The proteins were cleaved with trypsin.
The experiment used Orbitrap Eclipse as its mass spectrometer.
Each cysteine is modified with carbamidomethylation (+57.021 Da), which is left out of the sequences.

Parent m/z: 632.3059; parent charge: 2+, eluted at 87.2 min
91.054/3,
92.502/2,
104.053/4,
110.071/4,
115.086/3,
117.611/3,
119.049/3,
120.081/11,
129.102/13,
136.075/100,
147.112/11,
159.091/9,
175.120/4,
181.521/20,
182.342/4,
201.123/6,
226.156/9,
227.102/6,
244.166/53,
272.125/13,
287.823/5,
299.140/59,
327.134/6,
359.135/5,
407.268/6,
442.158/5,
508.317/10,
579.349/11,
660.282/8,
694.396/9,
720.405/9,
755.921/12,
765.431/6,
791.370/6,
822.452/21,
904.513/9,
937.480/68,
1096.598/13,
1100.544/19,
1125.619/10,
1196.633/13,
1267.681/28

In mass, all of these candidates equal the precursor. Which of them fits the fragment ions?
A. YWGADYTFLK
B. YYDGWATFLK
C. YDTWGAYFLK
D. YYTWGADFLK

B, i.e. YYDGWATFLK.

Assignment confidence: 0.99
Ions assigned:
120.081	immonium F
129.102	y1-H2O
136.075	immonium Y
147.112	y1
159.091	immonium W
299.140	a2
327.134	b2
359.135	internal DGW
407.268	y3
442.158	b3
508.317	y4
579.349	y5
765.431	y6
822.452	y7
937.480	y8
1100.544	y9